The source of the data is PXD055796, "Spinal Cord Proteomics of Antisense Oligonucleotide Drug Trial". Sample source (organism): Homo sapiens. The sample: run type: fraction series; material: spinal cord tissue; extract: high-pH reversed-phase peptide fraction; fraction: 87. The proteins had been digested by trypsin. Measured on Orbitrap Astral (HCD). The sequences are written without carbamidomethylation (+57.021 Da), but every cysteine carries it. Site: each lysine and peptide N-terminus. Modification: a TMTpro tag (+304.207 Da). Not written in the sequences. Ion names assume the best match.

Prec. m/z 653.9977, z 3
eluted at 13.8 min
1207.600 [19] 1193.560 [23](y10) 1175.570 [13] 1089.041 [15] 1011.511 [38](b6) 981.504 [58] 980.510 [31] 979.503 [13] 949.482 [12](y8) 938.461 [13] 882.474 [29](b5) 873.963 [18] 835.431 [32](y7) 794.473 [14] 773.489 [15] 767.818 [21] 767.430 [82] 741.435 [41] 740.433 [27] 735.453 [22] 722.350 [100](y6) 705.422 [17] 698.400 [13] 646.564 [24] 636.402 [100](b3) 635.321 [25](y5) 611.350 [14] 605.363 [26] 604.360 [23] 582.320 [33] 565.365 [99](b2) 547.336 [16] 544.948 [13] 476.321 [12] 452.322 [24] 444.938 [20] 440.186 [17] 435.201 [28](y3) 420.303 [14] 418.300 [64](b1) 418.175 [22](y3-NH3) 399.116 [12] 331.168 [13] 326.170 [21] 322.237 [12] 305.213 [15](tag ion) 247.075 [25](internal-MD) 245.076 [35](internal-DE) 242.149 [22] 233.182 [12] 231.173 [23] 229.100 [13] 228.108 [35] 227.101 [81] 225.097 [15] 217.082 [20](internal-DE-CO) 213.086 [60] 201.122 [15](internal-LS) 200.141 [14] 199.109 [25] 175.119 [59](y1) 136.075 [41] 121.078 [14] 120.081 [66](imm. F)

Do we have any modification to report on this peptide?
The answer is no.

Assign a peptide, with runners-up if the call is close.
{"IFAMDENLSSIMER": "99%"}

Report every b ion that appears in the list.
b1, b2, b3, b5 and b6.

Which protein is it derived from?
Ubiquitin carboxyl-terminal hydrolase 15 (USP15, Q9Y4E8), residues 533 to 546.